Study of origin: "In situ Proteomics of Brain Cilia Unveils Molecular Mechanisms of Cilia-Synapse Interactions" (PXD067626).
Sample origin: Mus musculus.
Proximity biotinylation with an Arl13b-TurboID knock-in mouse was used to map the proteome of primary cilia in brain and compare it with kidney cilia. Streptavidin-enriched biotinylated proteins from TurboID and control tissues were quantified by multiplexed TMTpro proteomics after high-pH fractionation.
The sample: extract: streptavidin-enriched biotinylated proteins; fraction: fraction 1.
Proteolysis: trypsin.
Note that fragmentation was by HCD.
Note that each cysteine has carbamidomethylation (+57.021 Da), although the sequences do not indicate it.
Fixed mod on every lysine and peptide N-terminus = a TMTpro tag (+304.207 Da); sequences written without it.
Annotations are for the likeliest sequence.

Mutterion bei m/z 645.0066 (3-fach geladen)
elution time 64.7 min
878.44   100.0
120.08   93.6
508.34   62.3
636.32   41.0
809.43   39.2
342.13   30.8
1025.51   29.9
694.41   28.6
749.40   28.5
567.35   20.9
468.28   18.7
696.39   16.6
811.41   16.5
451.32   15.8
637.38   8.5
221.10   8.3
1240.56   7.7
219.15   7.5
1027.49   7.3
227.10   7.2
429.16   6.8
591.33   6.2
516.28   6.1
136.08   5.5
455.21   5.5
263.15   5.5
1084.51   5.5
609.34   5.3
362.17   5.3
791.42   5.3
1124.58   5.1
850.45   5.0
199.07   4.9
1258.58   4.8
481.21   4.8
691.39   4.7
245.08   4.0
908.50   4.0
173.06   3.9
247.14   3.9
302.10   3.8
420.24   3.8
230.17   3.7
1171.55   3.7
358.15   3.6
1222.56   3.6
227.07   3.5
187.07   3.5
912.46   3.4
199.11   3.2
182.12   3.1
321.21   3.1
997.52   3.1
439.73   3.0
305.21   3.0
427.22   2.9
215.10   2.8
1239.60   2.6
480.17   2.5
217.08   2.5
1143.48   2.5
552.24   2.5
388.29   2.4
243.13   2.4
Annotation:
* 451.32 = y_1+ +K
* 508.34 = y_2+ +G
* 637.38 = y_3+ +E
* 694.41 = y_4+ +G
* 809.43 = y_5+ +D
* 908.50 = y_6+ +V
* 420.24 = b_1+ +D
* 636.32 = b_3+ +TD
* 749.40 = b_4+ +L
* 878.44 = b_5+ +E
* 1025.51 = b_6+ +F
* 1124.58 = b_7+ +V
* 1239.60 = b_8+ +D
* 791.42 = y_5-H2O+
* 850.45 = a_5+
* 997.52 = a_6+
* 173.06 = internal-DG
* 187.07 = internal-GE
* 199.07 = internal-TD-H2O
* 215.10 = internal-VD
* 217.08 = internal-TD
* 219.15 = internal-FV-CO
* 243.13 = internal-LE
* 247.14 = internal-FV
* 302.10 = internal-DGE
* 362.17 = internal-FVD
* 120.08 = Imm-F
* 305.21 = whole tag
Proposed peptides:
* DTDLEFVDGEGK (0.99)
Mods: only the fixed ones | Formula: C72[13C]14H135N15[15N]4O30 | Calculated monoisotopic mass: 1931.9973 Da | Mass error: +0.3 ppm | Bond coverage: 10 of 11 | Source protein: Leucine-rich repeat LGI family member 3 (Lgi3, Q8K406) | Residues: 376-387 | Species: Mus musculus | Observed mass: 1931.998 Da